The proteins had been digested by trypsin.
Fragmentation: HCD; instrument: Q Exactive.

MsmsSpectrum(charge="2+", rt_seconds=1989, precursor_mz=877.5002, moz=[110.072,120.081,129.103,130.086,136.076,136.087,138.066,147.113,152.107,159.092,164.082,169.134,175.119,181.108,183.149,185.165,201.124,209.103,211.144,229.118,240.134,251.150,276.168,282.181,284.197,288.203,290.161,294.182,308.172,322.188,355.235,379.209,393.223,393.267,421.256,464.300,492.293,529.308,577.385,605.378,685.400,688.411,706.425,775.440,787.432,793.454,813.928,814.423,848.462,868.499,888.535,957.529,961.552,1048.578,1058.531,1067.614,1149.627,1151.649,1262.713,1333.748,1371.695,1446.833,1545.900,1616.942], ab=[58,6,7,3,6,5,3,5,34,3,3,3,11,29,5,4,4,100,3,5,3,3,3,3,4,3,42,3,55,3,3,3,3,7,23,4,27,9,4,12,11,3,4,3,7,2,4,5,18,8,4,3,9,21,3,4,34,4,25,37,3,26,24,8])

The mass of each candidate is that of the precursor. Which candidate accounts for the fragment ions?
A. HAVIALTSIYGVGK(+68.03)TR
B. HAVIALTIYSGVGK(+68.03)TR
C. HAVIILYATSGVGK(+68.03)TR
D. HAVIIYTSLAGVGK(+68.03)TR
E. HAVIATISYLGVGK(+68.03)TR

The peptide is HAVIALTSIYGVGK(+68.03)TR (A). b and y ions that find a matching peak: 20 for A, 17 for B, 11 for C, 11 for D and 17 for E.

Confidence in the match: 99%
Fragment assignments: y1 = 175.119, y2 = 276.168, y4 = 529.308, y6 = 685.400, y7 = 848.462, y8 = 961.552, y9 = 1048.578, y10 = 1149.627, y11 = 1262.713, y12 = 1333.748, y13 = 1446.833, y14 = 1545.900, y15 = 1616.942, b2 = 209.103, b3 = 308.172, b4 = 421.256, b5 = 492.293, b6 = 605.378, b7 = 706.425, b8 = 793.454, b3-H2O = 290.161, b7-H2O = 688.411, b8-H2O = 775.440, b9-H2O = 888.535, a2 = 181.108, a5 = 464.300, a6 = 577.385, prec-H2O^2 = 868.499, internal-SI = 201.124, internal-AVI = 284.197, internal-AVIA = 355.235, immonium H = 110.072, immonium Y = 136.076